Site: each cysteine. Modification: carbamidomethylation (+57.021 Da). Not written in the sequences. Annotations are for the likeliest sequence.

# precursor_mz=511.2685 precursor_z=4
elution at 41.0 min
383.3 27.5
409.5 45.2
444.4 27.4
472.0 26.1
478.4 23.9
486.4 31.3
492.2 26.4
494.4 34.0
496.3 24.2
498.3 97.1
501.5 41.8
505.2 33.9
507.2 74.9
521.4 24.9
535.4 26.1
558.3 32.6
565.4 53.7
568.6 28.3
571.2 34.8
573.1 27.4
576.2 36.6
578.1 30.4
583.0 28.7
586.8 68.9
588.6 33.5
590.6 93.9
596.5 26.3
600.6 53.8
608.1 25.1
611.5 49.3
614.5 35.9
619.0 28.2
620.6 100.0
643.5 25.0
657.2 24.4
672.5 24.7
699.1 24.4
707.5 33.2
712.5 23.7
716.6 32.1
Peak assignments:
383.3 y3+
444.4 b8++ or b13+++
478.4 b4+
486.4 y9++
498.3 y4+
507.2 precursor-H2O++++
586.8 b11++
611.5 y5+
657.2 b13-H2O++
672.5 b6+
712.5 y6+
716.6 b14++
Candidates, best first: {"SSFRHGSKLATASTIDHAR": "99%"}
Modifications: none; Formula: C86H140N30O28; Calculated mass: 2041.0453 Da; Matched intensity: 33%; From protein: Myelin basic protein (MBP, A0ABM5GB13); Position in protein: 141-159; Protein's organism: Pogona vitticeps; Order not shown by the fragments: S1-R4, H5-G6, S7-A10, A12-S13, H17-R19

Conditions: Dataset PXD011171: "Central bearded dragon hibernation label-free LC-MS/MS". The sample comes from Pogona vitticeps. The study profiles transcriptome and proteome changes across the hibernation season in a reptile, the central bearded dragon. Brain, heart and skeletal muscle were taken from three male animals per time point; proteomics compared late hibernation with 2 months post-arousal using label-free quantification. Protein digestion was performed with trypsin. MS used: Orbitrap Fusion Lumos. The fragment scans are low resolution (about ±0.5 m/z).